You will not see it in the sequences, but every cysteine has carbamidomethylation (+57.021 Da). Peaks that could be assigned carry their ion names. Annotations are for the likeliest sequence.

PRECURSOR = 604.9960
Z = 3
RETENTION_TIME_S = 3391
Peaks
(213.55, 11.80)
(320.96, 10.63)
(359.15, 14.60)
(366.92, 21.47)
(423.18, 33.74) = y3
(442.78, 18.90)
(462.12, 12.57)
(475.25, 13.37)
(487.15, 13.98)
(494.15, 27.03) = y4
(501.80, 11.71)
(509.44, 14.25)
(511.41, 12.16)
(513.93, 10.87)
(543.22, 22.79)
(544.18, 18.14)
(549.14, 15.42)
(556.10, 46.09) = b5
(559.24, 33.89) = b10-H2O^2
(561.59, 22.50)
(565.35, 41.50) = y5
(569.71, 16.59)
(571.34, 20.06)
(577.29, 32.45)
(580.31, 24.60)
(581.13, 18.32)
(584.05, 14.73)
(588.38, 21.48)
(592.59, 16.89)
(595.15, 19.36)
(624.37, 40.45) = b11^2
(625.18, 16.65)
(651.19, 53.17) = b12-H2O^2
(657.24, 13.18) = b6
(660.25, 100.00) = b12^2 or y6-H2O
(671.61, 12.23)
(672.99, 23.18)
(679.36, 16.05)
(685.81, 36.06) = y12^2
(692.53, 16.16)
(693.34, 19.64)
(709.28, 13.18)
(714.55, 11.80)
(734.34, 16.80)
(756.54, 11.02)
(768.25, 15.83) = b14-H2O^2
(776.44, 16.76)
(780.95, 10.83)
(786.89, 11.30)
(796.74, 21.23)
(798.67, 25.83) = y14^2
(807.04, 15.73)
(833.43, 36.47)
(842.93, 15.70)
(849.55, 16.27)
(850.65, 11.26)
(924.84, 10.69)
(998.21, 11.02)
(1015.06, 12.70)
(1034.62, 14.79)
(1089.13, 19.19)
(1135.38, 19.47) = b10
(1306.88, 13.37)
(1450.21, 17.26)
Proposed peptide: SELLLTDAYEIAAYIK (very high)
Monoisotopic mass: 1811.9557 Da
Matched intensity: 37%
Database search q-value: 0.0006
Protein's organism: Trichococcus patagoniensis
Order not shown by the fragments: S1-E2, D7-E10, Y14-K16

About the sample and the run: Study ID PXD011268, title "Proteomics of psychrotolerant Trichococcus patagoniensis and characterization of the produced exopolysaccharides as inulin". Sample from Trichococcus patagoniensis. Cells lysed by French press; 40 µg protein run briefly on SDS gel, Coomassie stained, reduced and carbamidomethylated, cut into 4 slices, in-gel trypsin digestion; nanoLC–LTQ-Orbitrap XL MS/MS. Recorded for this sample: strain: DSM 18806T; material: cells; treatment: growth at 0 °C; extract: French press lysate, in-gel tryptic digest; fraction: gel slice d. Enzyme used for proteolysis: trypsin. Fragmentation used: CID. The fragment scans are low resolution (about ±0.5 m/z).